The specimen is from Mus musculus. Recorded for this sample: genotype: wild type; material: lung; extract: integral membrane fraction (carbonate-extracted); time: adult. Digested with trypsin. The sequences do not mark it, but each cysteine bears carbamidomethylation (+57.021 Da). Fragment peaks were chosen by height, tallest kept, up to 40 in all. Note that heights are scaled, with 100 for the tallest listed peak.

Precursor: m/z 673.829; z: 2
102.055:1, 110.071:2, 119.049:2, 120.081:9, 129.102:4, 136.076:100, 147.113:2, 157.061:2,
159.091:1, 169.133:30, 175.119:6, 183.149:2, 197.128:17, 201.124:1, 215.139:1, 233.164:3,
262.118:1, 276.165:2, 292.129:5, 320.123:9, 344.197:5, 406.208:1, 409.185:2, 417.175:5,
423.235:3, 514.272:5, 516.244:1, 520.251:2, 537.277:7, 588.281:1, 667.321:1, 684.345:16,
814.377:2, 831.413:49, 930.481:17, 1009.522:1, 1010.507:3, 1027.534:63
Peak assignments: 175.119 [y1], 276.165 [y2], 423.235 [y3], 537.277 [y4], 684.345 [y5], 831.413 [y6], 930.481 [y7], 1027.534 [y8], 514.272 [y8++], 157.061 [b2], 320.123 [b3], 417.175 [b4], 516.244 [b5], 406.208 [y3-NH3], 520.251 [y4-NH3], 667.321 [y5-NH3], 1009.522 [y8-H2O], 1010.507 [y8-NH3], 292.129 [a3], 169.133 [int PV-CO], 197.128 [int PV], 262.118 [int FN], 344.197 [int PVF], 409.185 [int FFN], 120.081 [imm F], 136.076 [imm Y]
Best hit: [Formyl]-GAYPVFFNFTR (prob. 90%)
Modifications: formylation on the N-terminus; Elemental formula: C66H87N15O16; Calculated monoisotopic mass: 1345.6455 Da; Matched intensity: 94%; Cleavages seen: 9 of 10; Protein match: Cytochrome P450 2F2 (Cyp2f2, P33267); Protein's organism: Mus musculus; Stretches of unproven order: G1-A2